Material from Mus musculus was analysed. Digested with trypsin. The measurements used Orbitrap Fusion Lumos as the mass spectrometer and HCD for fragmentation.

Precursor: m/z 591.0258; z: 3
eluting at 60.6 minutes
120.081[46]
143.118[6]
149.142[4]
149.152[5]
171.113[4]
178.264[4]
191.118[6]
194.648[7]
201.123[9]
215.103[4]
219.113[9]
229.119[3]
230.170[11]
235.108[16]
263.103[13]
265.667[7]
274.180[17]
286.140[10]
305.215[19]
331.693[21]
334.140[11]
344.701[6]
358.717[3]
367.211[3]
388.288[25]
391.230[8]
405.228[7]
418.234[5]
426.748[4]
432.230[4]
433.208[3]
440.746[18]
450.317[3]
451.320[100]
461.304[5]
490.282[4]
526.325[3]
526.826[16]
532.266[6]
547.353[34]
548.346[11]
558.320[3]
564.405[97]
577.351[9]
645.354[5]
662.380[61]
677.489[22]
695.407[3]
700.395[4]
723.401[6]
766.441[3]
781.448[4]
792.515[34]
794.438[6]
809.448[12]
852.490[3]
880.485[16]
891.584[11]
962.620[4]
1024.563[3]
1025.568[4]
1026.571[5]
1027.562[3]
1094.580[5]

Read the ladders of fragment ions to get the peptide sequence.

Precursor neutral mass is 1770.056 Da (m/z 591.0258, charge state 3+).

y ladder, read from the C-terminal end, beginning with water plus a proton (19.018):
y1 451.320: +432.302 = K(+304.21)
y2 564.405: +113.085 = L/I
y3 677.489: +113.084 = L/I
y4 792.515: +115.026 = D
y5 891.584: +99.069 = V
y6 962.620: +71.036 = A
Spacing between the final y ion and MH+: 808.44 = residues not identified by this step

b-ion ladder, read starting at the N-terminus, from a single proton (1.007):
b2 547.353: +546.346 = a gap that could be K(+304.21) + N
b3 662.380: +115.027 = D
b4 809.448: +147.068 = F
b5 880.485: +71.037 = A
b7 1094.580: +214.095 = a gap that could be D + V
From the final b ion to the full peptide (MH+, water subtracted): 658.47 = residues not identified by this step

Sequence with mass gaps: [546.346]DFAVDLLK(+304.21). Mass does not tell L from I, so L stands for either.

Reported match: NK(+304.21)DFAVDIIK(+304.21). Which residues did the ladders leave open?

Gap 546.346 -> NK(+304.21) (546.345)
The peptide's calculated mass is 1770.054 Da.

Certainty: 99%
Peak annotations: y1 at 451.320, y2 at 564.405, y3 at 677.489, y4 at 792.515, y5 at 891.584, y6 at 962.620, b2 at 547.353, b2^2 at 274.180, b3 at 662.380, b3^2 at 331.693, b4 at 809.448, b4^2 at 405.228, b5 at 880.485, b5^2 at 440.746, b6^2 at 490.282, b7 at 1094.580, b2-NH3^2 at 265.667, b3-NH3 at 645.354, b5-NH3^2 at 432.230, a5 at 852.490, int. AV-CO at 143.118, int. AV at 171.113, int. FA-CO at 191.118, int. DI-CO at 201.123, int. VD at 215.103, int. FA at 219.113, int. DI at 229.119, int. DF-CO at 235.108, int. DF at 263.103, int. AVD at 286.140, int. DFA at 334.140, int. DFAV at 433.208, int. K(+304.21)DF at 695.407, int. K(+304.21)DFA at 766.441, imm(F) at 120.081, tag ion at 305.215